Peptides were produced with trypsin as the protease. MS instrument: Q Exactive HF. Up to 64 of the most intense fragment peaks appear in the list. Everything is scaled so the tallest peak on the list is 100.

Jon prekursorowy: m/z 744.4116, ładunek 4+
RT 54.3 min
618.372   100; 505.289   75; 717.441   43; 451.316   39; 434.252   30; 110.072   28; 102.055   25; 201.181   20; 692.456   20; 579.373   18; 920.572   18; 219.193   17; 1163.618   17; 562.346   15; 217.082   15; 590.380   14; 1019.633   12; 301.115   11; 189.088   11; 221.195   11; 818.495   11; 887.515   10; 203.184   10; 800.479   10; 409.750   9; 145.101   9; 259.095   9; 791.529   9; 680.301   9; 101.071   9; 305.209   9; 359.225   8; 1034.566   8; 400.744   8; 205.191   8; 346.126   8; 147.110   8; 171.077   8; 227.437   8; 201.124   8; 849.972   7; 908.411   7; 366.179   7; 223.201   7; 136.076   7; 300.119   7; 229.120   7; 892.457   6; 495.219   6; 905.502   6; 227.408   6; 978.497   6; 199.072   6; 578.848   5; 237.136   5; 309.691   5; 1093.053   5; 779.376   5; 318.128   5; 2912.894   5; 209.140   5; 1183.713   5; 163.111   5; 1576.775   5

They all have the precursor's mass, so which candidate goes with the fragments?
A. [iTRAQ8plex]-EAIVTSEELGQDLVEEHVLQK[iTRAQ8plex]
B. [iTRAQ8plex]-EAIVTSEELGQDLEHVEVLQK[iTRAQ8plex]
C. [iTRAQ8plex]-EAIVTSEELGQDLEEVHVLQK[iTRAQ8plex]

B.

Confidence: high, 99%
Fragment matches: y1 = 451.316; y2 = 579.373; y3 = 692.456; y4 = 791.529; y5 = 920.572; y6 = 1019.633; y7++ = 578.848; y12++ = 849.972; b1 = 434.252; b2 = 505.289; b3 = 618.372; b4 = 717.441; b5 = 818.495; b7 = 1034.566; b8 = 1163.618; b12 = 1576.775; b15++ = 978.497; y2-NH3 = 562.346; b5-H2O = 800.479; b6-H2O = 887.515; a3 = 590.380; internal TS-H2O = 171.077; internal TS = 189.088; internal SE-H2O = 199.072; internal VT = 201.124; internal SE = 217.082; internal TSE-H2O = 300.119; internal GQD = 301.115; internal TSE = 318.128; internal DLEH = 495.219; immonium Q = 101.071; immonium E = 102.055; immonium H = 110.072; cleaved tag = 305.209